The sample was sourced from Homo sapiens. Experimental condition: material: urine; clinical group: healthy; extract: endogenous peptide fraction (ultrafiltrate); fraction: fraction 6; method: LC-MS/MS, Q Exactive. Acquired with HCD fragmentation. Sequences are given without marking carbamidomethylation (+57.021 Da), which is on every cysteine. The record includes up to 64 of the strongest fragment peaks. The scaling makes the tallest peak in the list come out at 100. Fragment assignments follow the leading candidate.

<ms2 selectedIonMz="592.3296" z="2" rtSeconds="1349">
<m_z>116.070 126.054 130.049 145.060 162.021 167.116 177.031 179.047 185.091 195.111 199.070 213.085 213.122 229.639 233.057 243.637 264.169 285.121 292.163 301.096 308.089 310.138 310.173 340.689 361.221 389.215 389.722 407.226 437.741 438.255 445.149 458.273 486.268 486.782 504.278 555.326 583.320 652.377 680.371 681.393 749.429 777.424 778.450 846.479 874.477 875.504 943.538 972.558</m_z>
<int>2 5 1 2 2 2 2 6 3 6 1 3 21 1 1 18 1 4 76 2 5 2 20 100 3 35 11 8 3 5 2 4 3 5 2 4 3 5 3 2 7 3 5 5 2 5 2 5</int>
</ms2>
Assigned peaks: 116.070 [y1 +P]; 213.122 [y2 +P]; 310.173 [y3 +P]; 407.226 [y4 +P]; 504.278 [y5 +P]; 486.268 [b4]; 583.320 [b5 +P]; 292.163 [b5(2+)]; 680.371 [b6 +P]; 340.689 [b6(2+)]; 777.424 [b7 +P]; 389.215 [b7(2+)]; 874.477 [b8 +P]; 437.741 [b8(2+)]; 195.111 [y2-H2O]; 458.273 [a4]; 555.326 [a5]; 652.377 [a6]; 749.429 [a7]; 846.479 [a8]
Candidate: RTDLPPPPPPP
Probability correct: 0.65
Not ruled out: SRELPPPPPPP (0.20)
The fragments do not clearly separate these candidates.